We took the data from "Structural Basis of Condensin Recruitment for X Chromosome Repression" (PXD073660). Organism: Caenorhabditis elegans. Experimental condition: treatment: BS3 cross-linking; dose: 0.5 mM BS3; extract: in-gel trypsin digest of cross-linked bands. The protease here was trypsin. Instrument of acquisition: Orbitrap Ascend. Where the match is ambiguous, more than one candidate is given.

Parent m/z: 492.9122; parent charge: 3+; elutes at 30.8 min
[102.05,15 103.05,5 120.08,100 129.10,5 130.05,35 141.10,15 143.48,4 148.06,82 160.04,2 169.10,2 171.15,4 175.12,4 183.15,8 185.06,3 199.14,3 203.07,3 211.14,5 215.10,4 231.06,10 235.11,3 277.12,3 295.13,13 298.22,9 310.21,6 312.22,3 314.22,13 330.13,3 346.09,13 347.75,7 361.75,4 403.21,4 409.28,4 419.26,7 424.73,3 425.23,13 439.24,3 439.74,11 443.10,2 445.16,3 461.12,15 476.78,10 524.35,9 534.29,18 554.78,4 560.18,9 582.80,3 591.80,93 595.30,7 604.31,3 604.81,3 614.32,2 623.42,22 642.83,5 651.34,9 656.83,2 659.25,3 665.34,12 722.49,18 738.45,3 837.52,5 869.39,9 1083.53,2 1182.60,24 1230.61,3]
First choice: KK(cam)PIVVDDDDFE
Conf.: 55%
Not ruled out: K(cam)KPIVVDDDDFE, probability 10%; (cam)-KKPIVVDDDDFE, probability 5%; another sequence or form, probability 30%
Measured neutral mass: 1475.715 Da
Marked peaks (first sequence):
[102.05,15 [Imm-E] 103.05,5 [n/a] 120.08,100 [Imm-F] 129.10,5 [n/a] 130.05,35 [y1-H2O] 141.10,15 [n/a] 143.48,4 [n/a] 148.06,82 [y1] 160.04,2 [n/a] 169.10,2 [n/a] 171.15,4 [int VV-CO] 175.12,4 [n/a] 183.15,8 [int PI-CO] 185.06,3 [n/a] 199.14,3 [int VV] 203.07,3 [int DD-CO] 211.14,5 [int PI] 215.10,4 [int VD] 231.06,10 [int DD] 235.11,3 [n/a] 277.12,3 [y2-H2O] 295.13,13 [y2] 298.22,9 [n/a] 310.21,6 [int PIV] 312.22,3 [b5++] 314.22,13 [b2] 330.13,3 [int VDD] 346.09,13 [int DDD] 347.75,7 [n/a] 361.75,4 [b6++] 403.21,4 [n/a] 409.28,4 [int PIVV] 419.26,7 [b7++] 424.73,3 [n/a] 425.23,13 [n/a] 439.24,3 [n/a] 439.74,11 [n/a] 443.10,2 [n/a] 445.16,3 [int VDDD] 461.12,15 [int DDDD] 476.78,10 [b8++] 524.35,9 [b4] 534.29,18 [b9++] 554.78,4 [n/a] 560.18,9 [n/a] 582.80,3 [b10-H2O++] 591.80,93 [b10++] 595.30,7 [n/a] 604.31,3 [n/a] 604.81,3 [n/a] 614.32,2 [n/a] 623.42,22 [b5] 642.83,5 [n/a] 651.34,9 [n/a] 656.83,2 [b11-NH3++] 659.25,3 [n/a] 665.34,12 [b11++] 722.49,18 [b6] 738.45,3 [n/a] 837.52,5 [b7] 869.39,9 [n/a] 1083.53,2 [n/a] 1182.60,24 [b10] 1230.61,3 [n/a]]